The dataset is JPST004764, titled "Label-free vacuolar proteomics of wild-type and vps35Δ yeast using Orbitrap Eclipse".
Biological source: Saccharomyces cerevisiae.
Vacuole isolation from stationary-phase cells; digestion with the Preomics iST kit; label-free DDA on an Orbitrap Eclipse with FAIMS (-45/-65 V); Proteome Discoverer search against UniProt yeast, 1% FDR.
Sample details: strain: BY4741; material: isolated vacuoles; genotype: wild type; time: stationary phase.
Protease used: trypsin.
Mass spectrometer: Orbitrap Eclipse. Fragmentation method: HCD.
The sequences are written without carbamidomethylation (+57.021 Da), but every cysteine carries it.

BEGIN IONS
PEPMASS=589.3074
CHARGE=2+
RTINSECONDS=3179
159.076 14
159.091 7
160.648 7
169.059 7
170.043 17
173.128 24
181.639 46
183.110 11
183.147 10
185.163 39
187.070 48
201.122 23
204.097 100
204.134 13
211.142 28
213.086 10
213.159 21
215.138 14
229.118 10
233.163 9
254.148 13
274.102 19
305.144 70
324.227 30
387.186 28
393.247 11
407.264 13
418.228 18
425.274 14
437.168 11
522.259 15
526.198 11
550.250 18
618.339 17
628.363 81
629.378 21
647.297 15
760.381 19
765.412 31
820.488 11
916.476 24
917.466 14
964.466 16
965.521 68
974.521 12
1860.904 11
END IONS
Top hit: LSADYPLLTGQ, probability 0.99
Intensity explained: 58%
Backbone bonds with an ion: 7 of 10
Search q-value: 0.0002
Organism: Saccharomyces cerevisiae
Cleavage: one end was not made by the enzyme
Order not fixed by the main ion series: L1-S2, A3-D4, G10-Q11
Fragment matches: 159.076 (internal SA), 173.128 (a2), 183.110 (b2-H2O), 183.147 (internal PL-CO), 187.070 (y2-NH3), 201.122 (b2), 204.097 (y2), 211.142 (internal PL), 215.138 (internal LT), 254.148 (b3-H2O), 274.102 (internal SAD), 305.144 (y3), 324.227 (internal PLL), 387.186 (b4), 418.228 (y4), 425.274 (internal PLLT), 437.168 (internal SADY), 550.250 (b5), 628.363 (y6), 647.297 (b6), 760.381 (b7), 974.521 (b9)